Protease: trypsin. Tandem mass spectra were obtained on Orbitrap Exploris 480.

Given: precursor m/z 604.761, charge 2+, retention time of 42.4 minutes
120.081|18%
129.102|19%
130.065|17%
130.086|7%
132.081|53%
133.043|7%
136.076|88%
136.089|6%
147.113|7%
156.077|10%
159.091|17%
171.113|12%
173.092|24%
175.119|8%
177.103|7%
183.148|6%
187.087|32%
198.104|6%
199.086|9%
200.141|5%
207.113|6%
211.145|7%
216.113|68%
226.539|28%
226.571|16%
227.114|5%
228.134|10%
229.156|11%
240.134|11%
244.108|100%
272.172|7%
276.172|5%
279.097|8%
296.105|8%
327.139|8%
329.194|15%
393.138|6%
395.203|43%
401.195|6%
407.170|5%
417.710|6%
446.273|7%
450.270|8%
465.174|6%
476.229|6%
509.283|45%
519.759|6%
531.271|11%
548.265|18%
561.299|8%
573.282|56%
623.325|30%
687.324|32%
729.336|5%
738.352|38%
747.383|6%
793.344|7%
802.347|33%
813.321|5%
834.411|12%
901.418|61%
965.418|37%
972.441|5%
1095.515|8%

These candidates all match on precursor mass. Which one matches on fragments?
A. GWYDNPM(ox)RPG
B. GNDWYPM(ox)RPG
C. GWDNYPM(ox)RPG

Best fit: A

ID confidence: near certain
Peak annotations: 244.108 (b2), 136.076 (Y immonium), 216.113 (a2), 901.418 (y8-CH4SO), 573.282 (y5), 509.283 (y5-CH4SO), 738.352 (y7-CH4SO), 965.418 (y8), 802.347 (y7), 687.324 (y6), 623.325 (y6-CH4SO), 173.092 (y2), 159.091 (W immonium), 329.194 (y3), 279.097 (internal-YD), 393.138 (internal-YDN), 465.174 (internal-WYD), 476.229 (y4), 401.195 (internal-PM(ox)R), 407.170 (b3)